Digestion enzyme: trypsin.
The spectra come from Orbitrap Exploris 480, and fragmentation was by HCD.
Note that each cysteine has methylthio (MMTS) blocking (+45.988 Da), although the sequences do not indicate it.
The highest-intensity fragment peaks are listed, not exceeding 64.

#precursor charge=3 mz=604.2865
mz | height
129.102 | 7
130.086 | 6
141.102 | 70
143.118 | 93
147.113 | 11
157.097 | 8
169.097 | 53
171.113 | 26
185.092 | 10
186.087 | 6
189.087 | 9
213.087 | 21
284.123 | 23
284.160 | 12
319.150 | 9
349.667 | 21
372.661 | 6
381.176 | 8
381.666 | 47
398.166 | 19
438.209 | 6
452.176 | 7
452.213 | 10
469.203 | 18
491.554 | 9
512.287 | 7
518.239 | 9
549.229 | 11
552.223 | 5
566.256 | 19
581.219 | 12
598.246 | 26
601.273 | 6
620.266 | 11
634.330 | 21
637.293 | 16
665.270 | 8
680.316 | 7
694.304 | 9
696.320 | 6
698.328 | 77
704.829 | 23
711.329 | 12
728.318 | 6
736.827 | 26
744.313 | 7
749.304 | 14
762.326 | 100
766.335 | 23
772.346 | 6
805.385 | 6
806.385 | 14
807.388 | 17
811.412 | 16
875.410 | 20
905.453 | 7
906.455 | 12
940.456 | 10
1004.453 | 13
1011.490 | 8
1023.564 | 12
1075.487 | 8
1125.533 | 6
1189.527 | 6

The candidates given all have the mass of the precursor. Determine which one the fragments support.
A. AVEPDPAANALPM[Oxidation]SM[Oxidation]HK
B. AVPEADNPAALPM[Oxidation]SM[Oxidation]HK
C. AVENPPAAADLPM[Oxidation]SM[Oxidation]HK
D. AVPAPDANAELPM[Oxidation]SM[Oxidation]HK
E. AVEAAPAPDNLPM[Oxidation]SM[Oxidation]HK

AVPAPDANAELPM[Oxidation]SM[Oxidation]HK, option D. Ion matches (b and y): 9 for A, 9 for B, 8 for C, 13 for D and 9 for E.

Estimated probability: 99%
Peak assignments:
y6	762.326
a2	143.118
y6-CH4SO	698.328
y6++	381.666
b2	171.113
internal PDANAE	598.246
y13++	736.827
internal APD	284.123
y13-CH4SO++	704.829
y6-CH4SO++	349.667
y7	875.410
internal PAPDAN	566.256
internal PDAN	398.166
internal PDANA	469.203
y7-CH4SO	811.412
y8	1004.453
y1	147.113
y8-CH4SO	940.456
internal PAPDA	452.213
y4	518.239
y9	1075.487
y9-CH4SO	1011.490
y5	665.270
internal PAPD	381.176
y1-H2O	129.102
y6-H2O	744.313
y1-NH3	130.086
y14++	772.346
y13-NH3++	728.318
y10	1189.527
y6-H2O++	372.661
y5-CH4SO	601.273
y7++	438.209
y10-CH4SO	1125.533